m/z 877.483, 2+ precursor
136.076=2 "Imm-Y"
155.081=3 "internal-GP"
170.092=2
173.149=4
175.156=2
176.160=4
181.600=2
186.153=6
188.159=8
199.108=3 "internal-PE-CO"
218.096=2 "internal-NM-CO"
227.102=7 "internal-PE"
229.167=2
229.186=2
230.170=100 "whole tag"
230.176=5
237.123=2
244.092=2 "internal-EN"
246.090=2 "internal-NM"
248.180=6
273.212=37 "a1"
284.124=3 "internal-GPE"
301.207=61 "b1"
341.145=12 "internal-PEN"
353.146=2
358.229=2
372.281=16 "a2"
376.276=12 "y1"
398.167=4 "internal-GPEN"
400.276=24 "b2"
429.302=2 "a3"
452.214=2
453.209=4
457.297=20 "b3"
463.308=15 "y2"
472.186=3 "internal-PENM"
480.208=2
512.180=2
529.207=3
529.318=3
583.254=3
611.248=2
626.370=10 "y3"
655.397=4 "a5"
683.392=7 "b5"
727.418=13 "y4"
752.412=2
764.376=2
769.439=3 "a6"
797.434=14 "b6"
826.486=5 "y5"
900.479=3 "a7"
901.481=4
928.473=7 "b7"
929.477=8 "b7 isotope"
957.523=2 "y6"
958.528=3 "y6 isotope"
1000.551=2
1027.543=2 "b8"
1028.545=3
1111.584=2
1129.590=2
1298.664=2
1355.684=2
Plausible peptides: {"(+229.16)-AVGPENMVTYSK(+229.16)": "99%"}
Modified residues: a TMT 6/10/11-plex tag on the N-terminus and a TMT 6/10/11-plex tag on K12
Formula: C72[13C]8H130N16[15N]2O23S
Intensity explained: 82%
Backbone bonds with an ion: 10 of 11
Taxon: Rattus norvegicus

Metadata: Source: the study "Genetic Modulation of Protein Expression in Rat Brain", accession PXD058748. organism=Rattus norvegicus. Conditions of this sample: material: whole brain. Protease for the digest: trypsin. Fragmentation: HCD; instrument: Orbitrap Fusion.